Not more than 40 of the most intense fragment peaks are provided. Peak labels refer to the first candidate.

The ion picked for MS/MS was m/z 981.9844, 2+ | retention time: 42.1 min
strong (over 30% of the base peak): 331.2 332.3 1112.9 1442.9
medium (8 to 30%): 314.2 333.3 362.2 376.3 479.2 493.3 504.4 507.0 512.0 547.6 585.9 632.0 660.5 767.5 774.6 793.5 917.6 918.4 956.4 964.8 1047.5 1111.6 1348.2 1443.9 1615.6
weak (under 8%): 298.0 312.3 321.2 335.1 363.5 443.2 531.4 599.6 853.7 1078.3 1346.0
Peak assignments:
  314.2 y_3-NH3
  331.2 y_3
  493.3 a_4
  547.6 y_10-H2O++
  660.5 y_6
  917.6 y_8
  1111.6 y_10
  1346.0 y_12
  1442.9 y_13
  1443.9 y_13 isotope
Possible peptides:
  DEYLPPHPPQETLDVGR	90%
Formula: C87H131N23O29
Monoisotopic mass: 1961.9483 Da
Precursor error: +3.0 ppm
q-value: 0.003
Protein: Ciliary microtubule inner protein 2A (Cimip2a, Q9D4K5)
Residues whose order the peaks leave open: D1-L4, P6-H7, Q10-E11, T12-D14, V15-R17

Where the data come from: Organism(s): Mus musculus. Proteins were cut into peptides with trypsin. The fragmentation method was CID, and the measurements were made on LTQ Orbitrap Elite. Fragment tolerance: 0.5 m/z.